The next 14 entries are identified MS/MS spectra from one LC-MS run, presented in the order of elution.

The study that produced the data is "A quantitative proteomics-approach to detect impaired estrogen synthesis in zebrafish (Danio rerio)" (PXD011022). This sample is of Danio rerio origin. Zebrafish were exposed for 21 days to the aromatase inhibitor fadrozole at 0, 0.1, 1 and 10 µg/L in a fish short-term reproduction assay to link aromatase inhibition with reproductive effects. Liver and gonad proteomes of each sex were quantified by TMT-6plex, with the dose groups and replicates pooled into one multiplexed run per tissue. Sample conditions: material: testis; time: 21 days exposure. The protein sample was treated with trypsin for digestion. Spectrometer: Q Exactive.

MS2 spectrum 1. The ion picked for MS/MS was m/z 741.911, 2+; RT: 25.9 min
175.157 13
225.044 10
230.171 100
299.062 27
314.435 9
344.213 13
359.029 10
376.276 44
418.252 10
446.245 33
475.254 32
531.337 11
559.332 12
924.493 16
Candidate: (tmt)-SELTGNFEK(tmt)
Conf.: probable
Elemental formula: C60[13C]8H109N13[15N]2O21 | Calculated mass: 1481.8132 Da | Taxon: Danio rerio
Peak identities:
whole tag: 230.171
y(1): 376.276
a(2): 418.252
b(2): 446.245
a(3): 531.337
b(3): 559.332
y(6): 924.493

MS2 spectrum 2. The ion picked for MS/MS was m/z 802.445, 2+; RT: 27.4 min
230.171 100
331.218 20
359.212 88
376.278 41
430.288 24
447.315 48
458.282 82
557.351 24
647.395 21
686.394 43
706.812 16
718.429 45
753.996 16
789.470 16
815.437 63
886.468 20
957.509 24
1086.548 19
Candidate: (tmt)-EVVEEAAEAAK(tmt)
Conf.: secure
Elemental formula: C64[13C]8H120N14[15N]2O24 | Calculated mass: 1602.8870 Da | Taxon: Danio rerio
Peak identities:
whole tag: 230.171
a(1): 331.218
b(1): 359.212
y(1): 376.278
a(2): 430.288
y(2): 447.315
b(2): 458.282
b(3): 557.351
y(4): 647.395
b(4): 686.394
y(5): 718.429
y(6): 789.470
b(5): 815.437
b(6): 886.468
b(7): 957.509
b(8): 1086.548

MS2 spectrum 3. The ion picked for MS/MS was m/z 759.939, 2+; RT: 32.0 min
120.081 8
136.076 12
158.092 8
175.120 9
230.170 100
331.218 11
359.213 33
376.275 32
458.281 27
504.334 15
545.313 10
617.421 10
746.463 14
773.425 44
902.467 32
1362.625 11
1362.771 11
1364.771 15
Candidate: (tmt)-EVSLDEIQK(tmt)
Conf.: secure
Elemental formula: C61[13C]8H117N13[15N]2O22 | Calculated mass: 1517.8707 Da | Taxon: Danio rerio
Peak identities:
whole tag: 230.170
a(1): 331.218
b(1): 359.213
y(1): 376.275
b(2): 458.281
y(2): 504.334
b(3): 545.313
y(3): 617.421
y(4): 746.463
b(5): 773.425
b(6): 902.467

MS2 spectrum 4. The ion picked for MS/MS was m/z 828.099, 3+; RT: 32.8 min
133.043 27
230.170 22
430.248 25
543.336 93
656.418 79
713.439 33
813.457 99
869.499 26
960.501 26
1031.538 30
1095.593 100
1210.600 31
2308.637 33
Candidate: (tmt)-EALLGSC(cam)AVAADPNAPNVQVTR
Conf.: probable
Elemental formula: C102[13C]4H177N30[15N]O35S | Calculated mass: 2481.2849 Da | Taxon: Danio rerio
Peak identities:
immonium C(cam): 133.043
whole tag: 230.170
b(2): 430.248
b(3): 543.336
b(4): 656.418
b(5): 713.439
y(7): 813.457
b(7): 960.501
b(8): 1031.538
y(10): 1095.593

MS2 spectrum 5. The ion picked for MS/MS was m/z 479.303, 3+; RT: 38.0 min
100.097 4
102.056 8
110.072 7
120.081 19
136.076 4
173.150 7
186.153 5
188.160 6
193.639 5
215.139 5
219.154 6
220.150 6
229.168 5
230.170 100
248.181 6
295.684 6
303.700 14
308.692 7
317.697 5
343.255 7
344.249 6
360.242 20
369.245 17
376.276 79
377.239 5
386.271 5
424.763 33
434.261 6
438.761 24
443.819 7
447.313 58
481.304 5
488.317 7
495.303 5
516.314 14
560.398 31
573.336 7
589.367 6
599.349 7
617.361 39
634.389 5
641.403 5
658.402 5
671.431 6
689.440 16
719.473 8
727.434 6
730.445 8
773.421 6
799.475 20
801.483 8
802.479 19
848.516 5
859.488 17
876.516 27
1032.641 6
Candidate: (tmt)-RFTIELAK(tmt)
Conf.: secure
Elemental formula: C61[13C]8H116N14[15N]2O16 | Calculated mass: 1434.8964 Da
Peak identities:
immonium E: 102.056
immonium F: 120.081
b(1)++: 193.639
int(TI): 215.139
whole tag: 230.170
b(3)-H2O++: 308.692
b(3)++: 317.697
y(1): 376.276
b(1): 386.271
b(5)++: 438.761
y(2): 447.313
b(6)++: 495.303
b(2)-NH3: 516.314
y(3): 560.398
b(3)-NH3: 617.361
b(3): 634.389
y(4)-H2O: 671.431
y(4): 689.440
b(4)-NH3: 730.445
a(5): 848.516
b(5)-NH3: 859.488
b(5): 876.516

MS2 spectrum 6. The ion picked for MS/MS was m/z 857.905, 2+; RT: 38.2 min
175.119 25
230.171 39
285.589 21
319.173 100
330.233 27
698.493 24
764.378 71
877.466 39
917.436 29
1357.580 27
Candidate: (tmt)-QNYELLC(cam)MDGSR
Conf.: probable
Elemental formula: C68[13C]4H116N19[15N]O24S2 | Calculated mass: 1713.8017 Da | Taxon: Danio rerio
Peak identities:
y(1): 175.119
whole tag: 230.171
y(3): 319.173
a(1): 330.233
b(4): 764.378
b(5): 877.466
y(11): 1357.580

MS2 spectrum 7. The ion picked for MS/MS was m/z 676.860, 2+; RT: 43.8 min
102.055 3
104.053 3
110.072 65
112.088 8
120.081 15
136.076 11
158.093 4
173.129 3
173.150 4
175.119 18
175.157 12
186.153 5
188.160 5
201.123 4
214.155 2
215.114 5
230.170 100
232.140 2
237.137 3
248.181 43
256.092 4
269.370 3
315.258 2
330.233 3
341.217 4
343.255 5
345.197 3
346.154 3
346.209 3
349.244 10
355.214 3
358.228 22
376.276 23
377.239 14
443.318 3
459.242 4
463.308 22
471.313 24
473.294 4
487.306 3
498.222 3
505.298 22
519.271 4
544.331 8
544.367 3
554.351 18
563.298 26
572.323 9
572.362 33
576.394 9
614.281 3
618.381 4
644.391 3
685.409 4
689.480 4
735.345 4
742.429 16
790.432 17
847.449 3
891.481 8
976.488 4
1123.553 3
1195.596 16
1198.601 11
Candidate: (tmt)-FQIGDTVMGR
Conf.: secure
Elemental formula: C56[13C]4H98N15[15N]O17S | Calculated mass: 1351.7121 Da | Taxon: Danio rerio
Peak identities:
immonium M: 104.053
immonium R-NH3: 112.088
immonium F: 120.081
y(1)-NH3: 158.093
y(1): 175.119
y(2)-NH3: 215.114
whole tag: 230.170
y(2): 232.140
y(3)-NH3: 346.154
a(1): 349.244
b(1): 377.239
b(2): 505.298
y(5): 563.298
b(3): 618.381
y(7): 735.345
b(5): 790.432
b(6): 891.481
y(9): 976.488

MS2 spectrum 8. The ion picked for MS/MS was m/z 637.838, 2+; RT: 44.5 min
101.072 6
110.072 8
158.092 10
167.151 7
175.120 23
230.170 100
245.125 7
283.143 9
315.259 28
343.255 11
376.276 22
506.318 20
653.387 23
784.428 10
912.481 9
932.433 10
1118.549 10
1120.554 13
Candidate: (tmt)-IYFMAGTSR
Conf.: secure
Elemental formula: C55[13C]4H92N13[15N]O15S | Calculated mass: 1273.6692 Da | Taxon: Danio rerio
Peak identities:
y(1)-NH3: 158.092
y(1): 175.120
whole tag: 230.170
y(2)-NH3: 245.125
a(1): 315.259
b(1): 343.255
b(2): 506.318
b(3): 653.387
b(4): 784.428
b(6): 912.481
y(8): 932.433

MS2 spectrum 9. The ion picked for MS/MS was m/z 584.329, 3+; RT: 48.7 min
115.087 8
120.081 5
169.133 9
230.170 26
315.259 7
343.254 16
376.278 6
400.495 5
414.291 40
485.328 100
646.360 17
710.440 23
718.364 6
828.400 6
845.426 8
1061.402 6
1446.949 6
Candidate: (tmt)-LAAPQPVQGWEGIR
Conf.: probable
Elemental formula: C77[13C]4H128N21[15N]O21 | Calculated mass: 1749.9729 Da
Peak identities:
whole tag: 230.170
a(1): 315.259
b(1): 343.254
b(2): 414.291
b(3): 485.328
b(5): 710.440
y(7)-NH3: 828.400
y(7): 845.426

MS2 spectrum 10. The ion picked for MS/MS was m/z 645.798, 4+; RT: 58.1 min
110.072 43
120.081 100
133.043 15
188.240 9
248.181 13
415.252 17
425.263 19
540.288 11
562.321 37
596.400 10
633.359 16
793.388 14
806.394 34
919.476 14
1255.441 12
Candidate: (tmt)-NAFAC(cam)FDEEGSGFIHEDHLR
Conf.: probable
Elemental formula: C110[13C]4H163N30[15N]O36S | Calculated mass: 2579.1702 Da | Taxon: Danio rerio
Peak identities:
immonium H: 110.072
immonium F: 120.081
immonium C(cam): 133.043
b(2): 415.252
y(3): 425.263
y(4): 540.288
b(3): 562.321
b(4): 633.359
b(5): 793.388
y(6): 806.394
y(7): 919.476

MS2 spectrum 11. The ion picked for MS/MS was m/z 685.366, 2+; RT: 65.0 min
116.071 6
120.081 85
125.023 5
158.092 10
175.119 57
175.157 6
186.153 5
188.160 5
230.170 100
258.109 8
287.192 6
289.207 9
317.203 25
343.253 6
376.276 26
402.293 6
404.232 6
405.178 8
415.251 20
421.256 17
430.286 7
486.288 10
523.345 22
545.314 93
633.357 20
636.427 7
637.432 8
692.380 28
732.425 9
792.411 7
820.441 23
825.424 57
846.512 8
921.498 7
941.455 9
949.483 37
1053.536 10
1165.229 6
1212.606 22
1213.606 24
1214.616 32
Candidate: (tmt)-SLDFQEFVR
Conf.: secure
Elemental formula: C60[13C]4H97N14[15N]O18 | Calculated mass: 1368.7241 Da | Taxon: Danio rerio
Peak identities:
immonium F: 120.081
y(1)-NH3: 158.092
y(1): 175.119
whole tag: 230.170
int(QE): 258.109
a(1): 289.207
b(1): 317.203
a(2): 402.293
y(3)-NH3: 404.232
int(FQE): 405.178
y(3): 421.256
b(2): 430.286
b(3): 545.314
b(4): 692.380
b(5): 820.441
y(6): 825.424
b(6): 949.483
y(8): 1053.536

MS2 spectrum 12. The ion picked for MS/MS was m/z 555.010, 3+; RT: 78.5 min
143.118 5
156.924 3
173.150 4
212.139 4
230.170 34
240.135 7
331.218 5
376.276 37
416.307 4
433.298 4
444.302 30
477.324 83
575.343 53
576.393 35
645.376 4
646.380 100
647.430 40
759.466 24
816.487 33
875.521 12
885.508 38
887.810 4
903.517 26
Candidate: (tmt)-TLMALGSIAVTK(tmt)
Conf.: secure
Elemental formula: C69[13C]8H137N15[15N]2O20S | Calculated mass: 1662.0156 Da | Taxon: Danio rerio
Peak identities:
whole tag: 230.170
b(1): 331.218
y(1): 376.276
a(2): 416.307
b(2): 444.302
y(2): 477.324
b(3): 575.343
y(3): 576.393
b(4): 646.380
y(4): 647.430
b(5): 759.466
b(6): 816.487
a(7): 875.521
b(7)-H2O: 885.508
b(7): 903.517

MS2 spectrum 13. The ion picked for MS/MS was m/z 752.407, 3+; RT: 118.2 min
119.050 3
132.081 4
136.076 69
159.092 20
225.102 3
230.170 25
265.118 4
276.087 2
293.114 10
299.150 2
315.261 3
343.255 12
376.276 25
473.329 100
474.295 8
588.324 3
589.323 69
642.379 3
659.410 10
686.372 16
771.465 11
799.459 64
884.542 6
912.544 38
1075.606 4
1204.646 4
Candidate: (tmt)-LMDPLLYEYAGTWPK(tmt)
Conf.: secure
Elemental formula: C102[13C]8H165N19[15N]2O27S | Calculated mass: 2254.2114 Da
Peak identities:
immonium Y: 136.076
immonium W: 159.092
whole tag: 230.170
int(YE-CO): 265.118
int(YE): 293.114
a(1): 315.261
b(1): 343.255
y(1): 376.276
y(2): 473.329
b(2): 474.295
b(3): 589.323
y(3)-NH3: 642.379
y(3): 659.410
b(4): 686.372
a(5): 771.465
b(5): 799.459
b(6): 912.544
b(7): 1075.606
b(8): 1204.646

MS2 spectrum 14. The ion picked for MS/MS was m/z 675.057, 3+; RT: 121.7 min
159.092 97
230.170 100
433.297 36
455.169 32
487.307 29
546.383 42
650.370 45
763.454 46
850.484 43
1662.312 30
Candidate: (tmt)-VSAYISWINDVIGK(tmt)
Conf.: probable
Elemental formula: C89[13C]8H153N19[15N]2O25 | Calculated mass: 2022.1556 Da | Taxon: Danio rerio
Peak identities:
immonium W: 159.092
whole tag: 230.170
y(2): 433.297
b(3): 487.307
y(3): 546.383
b(4): 650.370
b(5): 763.454
b(6): 850.484